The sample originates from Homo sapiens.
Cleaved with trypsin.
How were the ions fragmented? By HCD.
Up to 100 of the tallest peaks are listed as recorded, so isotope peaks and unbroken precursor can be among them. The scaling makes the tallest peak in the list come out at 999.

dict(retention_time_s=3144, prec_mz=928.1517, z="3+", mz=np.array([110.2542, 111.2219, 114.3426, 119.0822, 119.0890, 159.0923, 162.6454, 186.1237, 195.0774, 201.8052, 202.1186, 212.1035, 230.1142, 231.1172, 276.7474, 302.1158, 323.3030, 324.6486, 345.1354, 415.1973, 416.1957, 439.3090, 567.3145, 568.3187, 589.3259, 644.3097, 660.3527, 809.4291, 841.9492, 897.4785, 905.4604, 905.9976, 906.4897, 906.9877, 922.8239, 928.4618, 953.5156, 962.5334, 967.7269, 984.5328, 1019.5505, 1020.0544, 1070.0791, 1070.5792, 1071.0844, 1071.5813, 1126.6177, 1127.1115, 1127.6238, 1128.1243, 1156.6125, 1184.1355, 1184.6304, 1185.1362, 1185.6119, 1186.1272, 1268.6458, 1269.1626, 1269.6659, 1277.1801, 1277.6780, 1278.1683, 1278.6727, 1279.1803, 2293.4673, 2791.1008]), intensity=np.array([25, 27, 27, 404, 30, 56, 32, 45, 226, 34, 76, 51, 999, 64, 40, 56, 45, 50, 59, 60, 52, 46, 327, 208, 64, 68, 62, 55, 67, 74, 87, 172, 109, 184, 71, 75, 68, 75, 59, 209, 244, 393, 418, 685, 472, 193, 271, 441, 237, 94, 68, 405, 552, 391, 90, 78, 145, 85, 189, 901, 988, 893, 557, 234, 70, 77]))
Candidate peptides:
1. TQWDLTNIQDAIRAATPQVAAELEK (99%)
PTMs: none | Formula: C121H196N34O41 | Theoretical neutral mass: 2781.4297 Da | Protein's organism: Homo sapiens | Order not shown by the fragments: T1-Q2, D10-A14, A15-T16, P17-V19, A21-K25
Fragment annotation: 230.1142 (b2) | 1277.6780 (y23^2+ isotope) | 1277.1801 (y23^2+) | 1070.5792 (y20^2+ isotope) | 1184.6304 (y22^2+ isotope) | 1071.0844 (y20^2+ 2nd isotope) | 1127.1115 (y21^2+ isotope) | 1070.0791 (y20^2+) | 1184.1355 (y22^2+) | 1020.0544 (y19^2+ isotope) | 1185.1362 (y22^2+ 2nd isotope) | 1126.6177 (y21^2+) | 1019.5505 (y19^2+) | 984.5328 (y9) | 1071.5813 (y20^2+ 3rd isotope) | 905.9976 (y17^2+) | 1268.6458 (y23-NH3^2+) | 202.1186 (a2) | 962.5334 (y18^2+) | 897.4785 (y17-NH3^2+) | 1156.6125 (y11) | 953.5156 (y18-H2O^2+) | 644.3097 (b5) | 841.9492 (y16^2+) | 589.3259 (y5) | 231.1172 (b2 isotope) | 660.3527 (y6) | 415.1973 (internal WDL) | 159.0923 (W immonium) | 302.1158 (internal WD) | 212.1035 (b2-H2O)